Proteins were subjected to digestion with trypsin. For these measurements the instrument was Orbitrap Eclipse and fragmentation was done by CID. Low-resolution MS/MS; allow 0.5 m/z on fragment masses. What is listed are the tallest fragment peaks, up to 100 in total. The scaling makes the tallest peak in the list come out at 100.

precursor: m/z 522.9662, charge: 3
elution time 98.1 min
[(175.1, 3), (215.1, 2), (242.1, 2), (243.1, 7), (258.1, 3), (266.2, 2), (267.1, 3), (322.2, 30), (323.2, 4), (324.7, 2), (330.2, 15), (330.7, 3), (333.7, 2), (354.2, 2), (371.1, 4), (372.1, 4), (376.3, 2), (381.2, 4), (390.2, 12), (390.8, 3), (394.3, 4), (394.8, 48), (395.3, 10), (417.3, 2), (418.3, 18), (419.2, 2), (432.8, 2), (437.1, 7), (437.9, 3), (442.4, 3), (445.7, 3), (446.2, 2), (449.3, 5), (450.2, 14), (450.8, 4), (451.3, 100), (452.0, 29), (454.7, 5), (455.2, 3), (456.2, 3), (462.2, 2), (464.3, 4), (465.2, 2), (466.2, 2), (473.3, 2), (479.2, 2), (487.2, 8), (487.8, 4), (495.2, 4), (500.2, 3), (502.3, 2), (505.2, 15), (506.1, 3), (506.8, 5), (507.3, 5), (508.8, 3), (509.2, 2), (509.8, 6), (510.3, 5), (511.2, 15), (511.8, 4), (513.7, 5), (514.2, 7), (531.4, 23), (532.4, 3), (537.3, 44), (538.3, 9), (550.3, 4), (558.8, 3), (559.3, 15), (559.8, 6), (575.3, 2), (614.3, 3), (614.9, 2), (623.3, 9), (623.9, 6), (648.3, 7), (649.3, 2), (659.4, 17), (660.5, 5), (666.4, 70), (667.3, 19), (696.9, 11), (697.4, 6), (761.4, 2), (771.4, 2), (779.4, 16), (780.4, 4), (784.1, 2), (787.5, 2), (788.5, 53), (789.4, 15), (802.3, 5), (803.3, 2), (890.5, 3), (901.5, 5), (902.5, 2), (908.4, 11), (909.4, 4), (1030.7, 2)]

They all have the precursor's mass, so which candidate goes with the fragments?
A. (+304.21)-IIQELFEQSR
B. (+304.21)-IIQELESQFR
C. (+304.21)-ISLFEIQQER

Option B: (+304.21)-IIQELESQFR.

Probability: 0.99
What each peak is:
y1	175.1
y2	322.2
b3^2	330.2
y5^2	333.7
y6^2 or a1	390.2
b4^2	394.8
b1	418.3
b1 13C	419.2
y3	450.2
b5^2	451.3
y7^2	454.7
b2	531.4
b2 13C	532.4
y4	537.3
y4 13C	538.3
b7^2	559.3
b8^2	623.3
b3	659.4
b3 13C	660.5
y5	666.4
y5 13C	667.3
b9^2	696.9
y6	779.4
y6 13C	780.4
b4	788.5
b4 13C	789.4
b5	901.5
b5 13C	902.5
y7	908.4
y7 13C	909.4